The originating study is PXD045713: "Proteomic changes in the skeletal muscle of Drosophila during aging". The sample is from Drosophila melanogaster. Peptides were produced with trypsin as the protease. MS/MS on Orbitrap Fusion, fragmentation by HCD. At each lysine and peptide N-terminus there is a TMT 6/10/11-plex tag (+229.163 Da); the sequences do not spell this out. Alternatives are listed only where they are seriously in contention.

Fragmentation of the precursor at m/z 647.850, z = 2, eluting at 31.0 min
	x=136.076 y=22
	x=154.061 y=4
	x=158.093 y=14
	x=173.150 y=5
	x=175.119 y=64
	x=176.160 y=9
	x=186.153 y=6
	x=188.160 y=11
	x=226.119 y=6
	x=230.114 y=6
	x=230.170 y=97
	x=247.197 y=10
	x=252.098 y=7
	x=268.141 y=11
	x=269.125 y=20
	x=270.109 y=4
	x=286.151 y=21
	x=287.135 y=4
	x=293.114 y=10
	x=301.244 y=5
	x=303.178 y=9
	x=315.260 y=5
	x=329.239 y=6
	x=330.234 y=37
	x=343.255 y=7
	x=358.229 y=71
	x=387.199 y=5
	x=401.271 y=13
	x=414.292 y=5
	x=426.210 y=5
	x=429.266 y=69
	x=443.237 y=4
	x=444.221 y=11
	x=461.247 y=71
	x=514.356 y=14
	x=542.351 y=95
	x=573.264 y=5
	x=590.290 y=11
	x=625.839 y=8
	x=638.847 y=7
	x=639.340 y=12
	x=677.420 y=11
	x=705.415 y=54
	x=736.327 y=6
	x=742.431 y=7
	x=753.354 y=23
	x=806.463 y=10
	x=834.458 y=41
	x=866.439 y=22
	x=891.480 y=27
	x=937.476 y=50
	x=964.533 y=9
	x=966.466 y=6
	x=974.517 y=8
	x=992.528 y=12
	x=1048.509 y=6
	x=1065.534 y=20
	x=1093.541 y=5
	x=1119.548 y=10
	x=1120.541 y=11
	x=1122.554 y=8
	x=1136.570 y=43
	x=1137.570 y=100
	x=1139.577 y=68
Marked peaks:
175.119  y1 +R
303.178  y2 +Q
461.247  y4 +GT
590.290  y5 +E
753.354  y6 +Y
866.439  y7 +L
937.476  y8 +A
358.229  b1 +Q
429.266  b2 +A
542.351  b3 +L
705.415  b4 +Y
834.458  b5 +E
891.480  b6 +G
992.528  b7 +T
158.093  y1-NH3
286.151  y2-NH3
387.199  y3-NH3
443.237  y4-H2O
444.221  y4-NH3
573.264  y5-NH3
287.135  y5-NH3 2+
736.327  y6-NH3
974.517  b7-H2O
330.234  a1
401.271  a2
514.356  a3
677.420  a4
806.463  a5
964.533  a7
638.847  prec-H2O 2+
639.340  prec-NH3 2+
230.114  int. TQ
293.114  int. YE
136.076  imm. Y
230.170  tag ion
Assignment: QALYEGTQR (99%)
Chemical formula: C53[13C]4H92N15[15N]O18; Monoisotopic mass: 1293.6880 Da; Bond coverage: 8 of 8; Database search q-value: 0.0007; Precursor neutral mass: 1293.685 Da